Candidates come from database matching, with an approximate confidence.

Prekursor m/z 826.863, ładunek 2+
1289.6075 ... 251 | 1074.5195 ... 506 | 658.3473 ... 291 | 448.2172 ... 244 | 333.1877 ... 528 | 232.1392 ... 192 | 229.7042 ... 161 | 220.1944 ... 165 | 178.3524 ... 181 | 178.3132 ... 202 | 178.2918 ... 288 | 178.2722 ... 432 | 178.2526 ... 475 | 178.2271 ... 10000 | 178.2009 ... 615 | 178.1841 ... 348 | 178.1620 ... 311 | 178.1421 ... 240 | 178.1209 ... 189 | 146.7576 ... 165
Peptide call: SEM(ox)SQSQNSPIDTGR
Chance of being right: 0.90
Mods: oxidation on M3; Chemical formula: C63H105N21O29S; Monoisotopic mass: 1651.7108 Da; Matched intensity: 13%; Measured neutral mass: 1651.711 Da
Peak assignments:
mz,ion
333.1877,y3
1074.5195,y10
658.3473,y6
1289.6075,y12
448.2172,y4
232.1392,y2

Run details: Origin (species): Arabidopsis thaliana. The enzyme used for digestion was trypsin. Fragment ions were generated by HCD.